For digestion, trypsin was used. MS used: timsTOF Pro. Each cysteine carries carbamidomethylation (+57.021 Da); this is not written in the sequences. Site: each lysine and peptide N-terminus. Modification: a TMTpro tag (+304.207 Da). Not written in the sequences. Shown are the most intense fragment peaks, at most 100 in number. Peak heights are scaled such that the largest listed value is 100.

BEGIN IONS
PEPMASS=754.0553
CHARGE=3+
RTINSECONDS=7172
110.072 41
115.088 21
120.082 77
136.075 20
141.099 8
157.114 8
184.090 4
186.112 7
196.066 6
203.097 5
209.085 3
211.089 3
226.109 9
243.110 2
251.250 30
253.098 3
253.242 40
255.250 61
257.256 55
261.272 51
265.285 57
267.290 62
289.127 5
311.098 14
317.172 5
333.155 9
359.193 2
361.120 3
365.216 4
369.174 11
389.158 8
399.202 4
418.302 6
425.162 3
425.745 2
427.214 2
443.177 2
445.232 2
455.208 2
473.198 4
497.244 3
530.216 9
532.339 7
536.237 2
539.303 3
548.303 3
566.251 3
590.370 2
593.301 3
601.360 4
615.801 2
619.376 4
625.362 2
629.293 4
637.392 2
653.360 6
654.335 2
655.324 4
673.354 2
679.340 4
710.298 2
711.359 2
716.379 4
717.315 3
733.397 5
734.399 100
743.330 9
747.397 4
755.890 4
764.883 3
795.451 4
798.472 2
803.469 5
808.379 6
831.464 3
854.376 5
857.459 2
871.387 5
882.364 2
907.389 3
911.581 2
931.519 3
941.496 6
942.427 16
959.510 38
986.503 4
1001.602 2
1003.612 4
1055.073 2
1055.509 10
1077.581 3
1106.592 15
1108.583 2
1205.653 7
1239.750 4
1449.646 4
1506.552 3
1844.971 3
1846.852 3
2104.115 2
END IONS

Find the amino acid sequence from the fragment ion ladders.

The precursor at m/z 754.0553, charge 3+, has a neutral mass of 2259.144 Da.

y series from the C-terminal end, starting value H2O + H+ (19.018):
y(n) 473.198: +454.180 = an unresolved gap
y(n) 530.216: +57.018 = G
y(n) 629.293: +99.077 = V
y(n) 743.330: +114.037 = N
y(n) 871.387: +128.057 = Q
y(n) 942.427: +71.040 = A
y(n) 1055.509: +113.082 = L/I
The last y ion falls 1204.64 short of MH+, which corresponds to an unresolved gap

Series: b; read from: N-terminus; start: a proton (1.007):
b1 418.302: +417.295 = L/I with the terminal +304.21
b2 532.339: +114.037 = N
b3 619.376: +87.037 = S
b4 734.399: +115.023 = D
b5 831.464: +97.065 = P
b6 959.510: +128.046 = Q
b7 1106.592: +147.082 = F
b8 1205.653: +99.061 = V

Sequence with mass gaps: LNSDPQFVLAQNVG(454.180 Da). Each L may be isoleucine.

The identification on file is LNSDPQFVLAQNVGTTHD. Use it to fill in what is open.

454.180 Da is TTHD, whose residues add up to 454.181.
Peptide mass: 2259.146 Da (calculated).

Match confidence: 99%
Assigned peaks:
mz,ion
110.07,Imm-H
120.08,Imm-F
253.10,y2-18
359.19,VGTT internal
418.30,b1
473.20,y4
530.22,y5
532.34,b2
601.36,b3-18
619.38,b3
629.29,y6
716.38,b4-18
734.40,b4
743.33,y7
831.46,b5
854.38,y8-17
871.39,y8
931.52,a6
941.50,b6-18
942.43,y9
959.51,b6
1055.07,b17-18^2
1055.51,y10
1106.59,b7
1205.65,b8